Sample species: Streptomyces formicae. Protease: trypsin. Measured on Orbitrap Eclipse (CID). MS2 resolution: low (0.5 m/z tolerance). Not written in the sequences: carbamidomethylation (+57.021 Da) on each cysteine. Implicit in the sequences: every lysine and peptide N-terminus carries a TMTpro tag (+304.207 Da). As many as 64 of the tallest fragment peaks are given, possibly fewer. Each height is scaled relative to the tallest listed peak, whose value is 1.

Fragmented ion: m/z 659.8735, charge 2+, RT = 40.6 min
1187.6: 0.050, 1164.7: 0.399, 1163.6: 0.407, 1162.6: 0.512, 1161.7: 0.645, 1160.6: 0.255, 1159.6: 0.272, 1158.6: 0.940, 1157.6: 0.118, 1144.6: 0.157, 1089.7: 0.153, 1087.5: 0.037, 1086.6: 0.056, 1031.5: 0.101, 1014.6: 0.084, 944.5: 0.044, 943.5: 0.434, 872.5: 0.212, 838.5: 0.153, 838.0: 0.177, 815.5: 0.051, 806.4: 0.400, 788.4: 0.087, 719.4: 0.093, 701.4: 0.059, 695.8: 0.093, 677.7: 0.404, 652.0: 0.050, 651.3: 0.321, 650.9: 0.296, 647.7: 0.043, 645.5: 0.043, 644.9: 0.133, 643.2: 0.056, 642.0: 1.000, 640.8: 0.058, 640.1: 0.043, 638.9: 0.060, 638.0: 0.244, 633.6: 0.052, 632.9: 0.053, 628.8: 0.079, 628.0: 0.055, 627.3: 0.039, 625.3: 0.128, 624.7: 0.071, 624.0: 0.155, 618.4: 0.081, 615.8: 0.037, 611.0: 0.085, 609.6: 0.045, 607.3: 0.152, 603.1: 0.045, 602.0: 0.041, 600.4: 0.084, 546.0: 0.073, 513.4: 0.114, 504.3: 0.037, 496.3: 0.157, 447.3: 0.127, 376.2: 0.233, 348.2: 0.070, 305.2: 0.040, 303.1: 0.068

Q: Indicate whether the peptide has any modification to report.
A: No, there is none to report.

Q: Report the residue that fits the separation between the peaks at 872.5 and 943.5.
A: The difference is 71.0, which corresponds to alanine (A), residue mass 71.0.

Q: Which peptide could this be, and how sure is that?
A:
1) AAGNTSPQLR (confidence 0.99)

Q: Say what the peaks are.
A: 513.4 y4 | 815.5 y7 | 872.5 y8 | 943.5 y9 | 376.2 b1 | 447.3 b2 | 504.3 b3 | 618.4 b4 | 719.4 b5 | 806.4 b6 | 1031.5 b8 | 1144.6 b9 | 496.3 y4-17 | 788.4 b6-18 | 1014.6 b8-17 | 348.2 a1 | 600.4 y5 or b4-18 | 651.3 prec-18^2 | 944.5 y9+i

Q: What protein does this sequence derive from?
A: Phospholipid-binding protein (KY5_1697, A0A291Q5F3), residues 40 to 49.

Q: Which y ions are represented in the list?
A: y4, y7, y8 and y9.

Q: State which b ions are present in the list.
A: b1, b2, b3, b4, b5, b6, b8 and b9.